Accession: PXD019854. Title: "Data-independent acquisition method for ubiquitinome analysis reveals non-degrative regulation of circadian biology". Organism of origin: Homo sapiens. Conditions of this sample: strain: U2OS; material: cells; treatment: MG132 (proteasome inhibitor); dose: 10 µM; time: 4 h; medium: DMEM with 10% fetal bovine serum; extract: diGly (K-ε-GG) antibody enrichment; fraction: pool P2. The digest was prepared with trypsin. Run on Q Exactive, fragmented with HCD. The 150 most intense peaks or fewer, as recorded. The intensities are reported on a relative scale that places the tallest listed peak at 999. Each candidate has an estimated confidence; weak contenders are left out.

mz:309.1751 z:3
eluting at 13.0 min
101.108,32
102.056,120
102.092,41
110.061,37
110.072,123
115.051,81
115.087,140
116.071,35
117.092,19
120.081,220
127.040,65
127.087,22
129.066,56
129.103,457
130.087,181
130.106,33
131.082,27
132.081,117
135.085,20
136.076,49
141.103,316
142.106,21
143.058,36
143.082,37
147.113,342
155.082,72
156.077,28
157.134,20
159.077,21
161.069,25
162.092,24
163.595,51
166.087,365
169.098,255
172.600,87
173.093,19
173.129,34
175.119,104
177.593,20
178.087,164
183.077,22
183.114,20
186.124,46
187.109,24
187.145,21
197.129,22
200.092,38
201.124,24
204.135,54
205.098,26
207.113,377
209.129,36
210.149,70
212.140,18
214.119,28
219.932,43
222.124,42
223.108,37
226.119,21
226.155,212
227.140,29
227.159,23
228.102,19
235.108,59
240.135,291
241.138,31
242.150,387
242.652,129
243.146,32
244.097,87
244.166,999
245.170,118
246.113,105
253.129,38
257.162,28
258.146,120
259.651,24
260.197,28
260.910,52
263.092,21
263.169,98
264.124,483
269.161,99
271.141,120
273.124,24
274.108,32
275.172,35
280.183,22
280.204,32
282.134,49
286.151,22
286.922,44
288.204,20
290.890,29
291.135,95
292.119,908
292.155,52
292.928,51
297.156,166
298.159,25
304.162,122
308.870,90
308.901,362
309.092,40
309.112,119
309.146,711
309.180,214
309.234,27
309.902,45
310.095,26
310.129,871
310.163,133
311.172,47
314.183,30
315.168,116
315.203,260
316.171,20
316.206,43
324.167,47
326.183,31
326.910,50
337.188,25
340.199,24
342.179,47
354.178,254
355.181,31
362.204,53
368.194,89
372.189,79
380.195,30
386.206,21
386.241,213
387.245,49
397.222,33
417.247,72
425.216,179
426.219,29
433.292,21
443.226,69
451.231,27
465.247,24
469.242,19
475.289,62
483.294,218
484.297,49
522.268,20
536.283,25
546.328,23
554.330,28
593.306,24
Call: EK(+114.04)APAAPK, probability 99%
PTMs: a diglycine remnant of ubiquitin on K2
Elemental formula: C40H68N12O13
Calculated mass: 924.5029 Da
Precursor mass error: +0.6 ppm
Share of listed intensity explained: 35%
Bond coverage: 6 of 7
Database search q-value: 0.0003
Taxon: Homo sapiens
Precursor neutral mass: 924.503 Da
Annotated peaks:
147.113: y1
244.166: y2
315.203: y3
386.241: y4
483.294: y5
242.150: y5++
554.330: y6
372.189: b2
443.226: b3
129.103: y1-H2O
130.087: y1-NH3
226.155: y2-H2O
227.140: y2-NH3
354.178: b2-H2O
177.593: b2-H2O++
178.087: b2-NH3++
425.216: b3-H2O
522.268: b4-H2O
593.306: b5-H2O
297.156: b5-H2O++
102.056: a1
240.135: internal-APA
311.172: internal-APAA
337.188: internal-PAAP
101.108: Imm-K
130.106: y1-H2O M+1
227.159: y2-H2O M+1
241.138: internal-APA M+1
242.652: y5++ M+1
245.170: y2 M+1
316.206: y3 M+1
355.181: b2-H2O M+1
387.245: y4 M+1
426.219: b3-H2O M+1
484.297: y5 M+1